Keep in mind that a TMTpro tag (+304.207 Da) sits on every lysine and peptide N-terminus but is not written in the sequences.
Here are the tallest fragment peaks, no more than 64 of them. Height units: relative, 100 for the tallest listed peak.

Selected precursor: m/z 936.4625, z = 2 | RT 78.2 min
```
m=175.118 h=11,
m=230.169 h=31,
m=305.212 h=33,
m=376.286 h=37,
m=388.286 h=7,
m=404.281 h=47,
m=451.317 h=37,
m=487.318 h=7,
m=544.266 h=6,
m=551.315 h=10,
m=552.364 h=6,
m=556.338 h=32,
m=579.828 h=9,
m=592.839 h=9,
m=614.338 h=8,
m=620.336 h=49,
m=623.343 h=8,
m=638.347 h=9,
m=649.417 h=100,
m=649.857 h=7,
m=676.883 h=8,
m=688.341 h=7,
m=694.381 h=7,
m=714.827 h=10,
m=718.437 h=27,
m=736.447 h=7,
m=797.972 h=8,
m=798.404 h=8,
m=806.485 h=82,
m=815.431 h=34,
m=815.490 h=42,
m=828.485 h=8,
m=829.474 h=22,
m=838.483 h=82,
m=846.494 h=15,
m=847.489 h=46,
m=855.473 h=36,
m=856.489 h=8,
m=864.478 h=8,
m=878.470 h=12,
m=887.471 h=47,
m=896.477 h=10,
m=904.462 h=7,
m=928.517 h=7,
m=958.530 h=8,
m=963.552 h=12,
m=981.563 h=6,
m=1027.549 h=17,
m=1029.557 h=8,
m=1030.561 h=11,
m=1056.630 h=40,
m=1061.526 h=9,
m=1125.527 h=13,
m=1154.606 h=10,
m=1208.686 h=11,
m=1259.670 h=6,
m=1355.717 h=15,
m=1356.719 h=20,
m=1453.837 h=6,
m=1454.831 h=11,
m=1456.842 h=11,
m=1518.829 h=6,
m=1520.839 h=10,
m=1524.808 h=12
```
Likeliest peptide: VM[Oxidation]S[Phospho]PLQS[Phospho]PTK (confident, 99%)
Mods: oxidation on M2, phosphorylation on S3 and phosphorylation on S7; Elemental formula: C63[13C]14H134N14[15N]4O28P2S; Share of listed intensity explained: 40%; Bonds covered: 6 of 9; Residues whose order the peaks leave open: P4-S7
Matched peaks: 451.317 is y1, 552.364 is y2, 649.417 is y3, 1154.606 is y7, 404.281 is b1, 551.315 is b2, 718.437 is y4-H3PO4, 798.404 is y4-H2O, 846.494 is y5-H3PO4, 1056.630 is y7-H3PO4, 487.318 is b2-CH4SO, 620.336 is b3-H3PO4, 958.530 is b6-H3PO4, 1125.527 is b7-H3PO4, 376.286 is a1, 887.471 is p-H3PO4 2+, 904.462 is p-CH4SO 2+, 305.212 is cleaved tag

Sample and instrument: Conditions of this sample: fraction: 5. Cleaved with trypsin. Fragmentation was carried out by HCD.